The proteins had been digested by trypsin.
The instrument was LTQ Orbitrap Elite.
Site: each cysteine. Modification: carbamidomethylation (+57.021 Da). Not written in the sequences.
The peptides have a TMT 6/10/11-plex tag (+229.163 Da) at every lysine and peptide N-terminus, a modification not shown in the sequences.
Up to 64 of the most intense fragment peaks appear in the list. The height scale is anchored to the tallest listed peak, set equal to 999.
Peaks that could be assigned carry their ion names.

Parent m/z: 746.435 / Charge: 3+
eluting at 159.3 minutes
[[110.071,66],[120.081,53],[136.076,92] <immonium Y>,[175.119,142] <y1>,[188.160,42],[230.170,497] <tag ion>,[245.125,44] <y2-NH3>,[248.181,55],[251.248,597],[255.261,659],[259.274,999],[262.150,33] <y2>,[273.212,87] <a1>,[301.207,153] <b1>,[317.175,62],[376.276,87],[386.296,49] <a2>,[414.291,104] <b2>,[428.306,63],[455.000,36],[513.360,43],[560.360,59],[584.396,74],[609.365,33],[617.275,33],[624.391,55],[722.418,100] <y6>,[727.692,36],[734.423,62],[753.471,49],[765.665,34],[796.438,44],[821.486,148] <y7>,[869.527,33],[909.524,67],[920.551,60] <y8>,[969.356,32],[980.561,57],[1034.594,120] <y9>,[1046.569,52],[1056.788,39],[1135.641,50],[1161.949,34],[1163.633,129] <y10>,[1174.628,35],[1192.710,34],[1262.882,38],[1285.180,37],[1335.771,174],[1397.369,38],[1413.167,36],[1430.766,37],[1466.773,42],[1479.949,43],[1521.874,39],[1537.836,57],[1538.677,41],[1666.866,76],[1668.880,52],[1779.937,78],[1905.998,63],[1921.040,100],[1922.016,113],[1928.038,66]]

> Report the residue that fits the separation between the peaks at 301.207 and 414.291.
Spacing 113.084 -> leucine or isoleucine (L/I), residue mass 113.084.

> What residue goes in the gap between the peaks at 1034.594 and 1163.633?
The gap equals 129.039 and corresponds to glutamate (E), which has a residue mass of 129.043.

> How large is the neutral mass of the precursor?
2236.283 Da = 3 × (m/z − 1.00728).

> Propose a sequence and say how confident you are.
AIESSKENVVAYLISR
Probability correct: 0.99

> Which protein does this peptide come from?
EF-hand domain-containing protein (MGAL_10B019605, A0A8B6G4C5), residues 594 to 609.

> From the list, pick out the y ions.
y1, y2, y6, y7, y8, y9 and y10.

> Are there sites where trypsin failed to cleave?
1 skipped, after K6.

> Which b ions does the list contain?
b1 and b2.